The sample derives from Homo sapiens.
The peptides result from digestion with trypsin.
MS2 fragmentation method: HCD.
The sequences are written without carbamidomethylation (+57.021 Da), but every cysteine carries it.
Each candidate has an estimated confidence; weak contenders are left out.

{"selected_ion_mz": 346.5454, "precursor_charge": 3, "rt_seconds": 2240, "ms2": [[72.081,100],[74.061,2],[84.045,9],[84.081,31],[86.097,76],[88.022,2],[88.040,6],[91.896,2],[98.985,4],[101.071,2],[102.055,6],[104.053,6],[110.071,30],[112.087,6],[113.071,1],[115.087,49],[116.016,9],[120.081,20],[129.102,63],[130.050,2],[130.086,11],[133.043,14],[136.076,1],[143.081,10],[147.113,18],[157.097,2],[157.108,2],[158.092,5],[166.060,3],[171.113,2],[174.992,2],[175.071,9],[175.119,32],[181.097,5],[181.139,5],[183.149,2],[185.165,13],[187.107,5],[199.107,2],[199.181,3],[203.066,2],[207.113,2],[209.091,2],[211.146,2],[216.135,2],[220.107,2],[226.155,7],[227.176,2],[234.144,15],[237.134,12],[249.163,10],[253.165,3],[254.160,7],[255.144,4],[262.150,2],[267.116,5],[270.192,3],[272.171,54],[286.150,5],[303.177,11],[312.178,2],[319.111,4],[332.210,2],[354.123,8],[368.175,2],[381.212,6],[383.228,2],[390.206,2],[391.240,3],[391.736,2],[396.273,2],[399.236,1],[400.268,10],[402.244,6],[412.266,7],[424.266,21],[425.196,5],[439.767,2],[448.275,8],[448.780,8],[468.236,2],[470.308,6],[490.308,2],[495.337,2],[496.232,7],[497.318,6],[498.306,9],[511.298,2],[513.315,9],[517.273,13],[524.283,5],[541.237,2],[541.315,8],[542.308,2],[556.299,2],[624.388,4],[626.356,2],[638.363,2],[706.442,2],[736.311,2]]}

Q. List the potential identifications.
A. [+43.0058]-VIREPKPR
Confidence: 99%

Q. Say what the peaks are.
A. [(72.081, "imm V"), (84.045, "imm E-H2O"), (84.081, "imm K-NH3"), (86.097, "imm L/I"), (102.055, "imm E"), (112.087, "imm R-NH3"), (115.087, "a1"), (143.081, "b1"), (157.108, "y1-H2O"), (158.092, "y1-NH3"), (175.119, "y1"), (226.155, "PK internal"), (249.163, "y4++"), (254.160, "y2-H2O"), (255.144, "y2-NH3"), (262.150, "b4-H2O++"), (270.192, "IR internal"), (272.171, "y2"), (286.150, "RE internal"), (391.736, "y6++"), (399.236, "IRE internal"), (400.268, "y3"), (412.266, "b3"), (439.767, "y7-NH3++"), (448.275, "y7++"), (448.780, "y7++ isotope"), (497.318, "y4"), (511.298, "REPK internal"), (513.315, "a4"), (524.283, "b4-NH3"), (541.315, "b4"), (626.356, "y5"), (638.363, "b5")]

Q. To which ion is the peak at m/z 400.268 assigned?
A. It is y3 at m/z 400.268: the last 3 residues (KPR), charge 1+.

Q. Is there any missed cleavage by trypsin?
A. 1 found, after R3.

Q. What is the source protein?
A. Fatty acid synthase (FASN, P49327), residues 701 to 708.